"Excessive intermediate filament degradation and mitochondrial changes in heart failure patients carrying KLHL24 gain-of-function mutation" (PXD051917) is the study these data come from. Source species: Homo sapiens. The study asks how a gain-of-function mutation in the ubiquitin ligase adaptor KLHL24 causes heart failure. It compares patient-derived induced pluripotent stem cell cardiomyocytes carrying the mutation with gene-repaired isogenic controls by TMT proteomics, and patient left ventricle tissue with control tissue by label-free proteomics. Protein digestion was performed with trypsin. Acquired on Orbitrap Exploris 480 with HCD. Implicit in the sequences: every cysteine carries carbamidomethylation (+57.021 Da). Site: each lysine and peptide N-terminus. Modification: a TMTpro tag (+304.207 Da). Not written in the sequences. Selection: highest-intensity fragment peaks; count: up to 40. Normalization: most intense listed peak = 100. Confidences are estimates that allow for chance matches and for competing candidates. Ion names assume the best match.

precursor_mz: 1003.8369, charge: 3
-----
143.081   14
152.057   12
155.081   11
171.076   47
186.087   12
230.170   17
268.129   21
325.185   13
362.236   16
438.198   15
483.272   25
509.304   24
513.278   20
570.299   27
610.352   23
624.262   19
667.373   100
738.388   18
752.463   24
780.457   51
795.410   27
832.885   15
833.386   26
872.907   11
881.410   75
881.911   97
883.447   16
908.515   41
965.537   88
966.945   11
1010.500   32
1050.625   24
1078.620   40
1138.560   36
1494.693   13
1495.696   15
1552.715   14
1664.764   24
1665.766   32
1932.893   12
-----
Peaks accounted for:
- b4, 667.373
- y20^2 isotope, 881.911
- b7, 965.537
- y20^2, 881.410
- b5, 780.457
- int P(+15.99)G, 171.076
- b6, 908.515
- b8, 1078.620
- y13, 1138.560
- y12, 1010.500
- y19 isotope, 1665.766
- y9, 795.410
- y6, 570.299
- y19^2 isotope, 833.386
- a8, 1050.625
- y19, 1664.764
- a5, 752.463
- b2, 509.304
- b3, 610.352
- int P(+15.99)GP, 268.129
- y5, 513.278
- y8, 738.388
- b1, 362.236
- y19^2, 832.885
- int P(+15.99)GPP(+15.99)G, 438.198
- y17 isotope, 1495.696
- int P(+15.99)G-CO, 143.081
- y17, 1494.693
- int QG, 186.087
- int GP, 155.081
Possible peptides:
* GFTGLQGLP(+15.99)GPP(+15.99)GPSGDQGASGPAGPSGPR 70%
* something unlisted 30%
Measured neutral mass: 3008.489 Da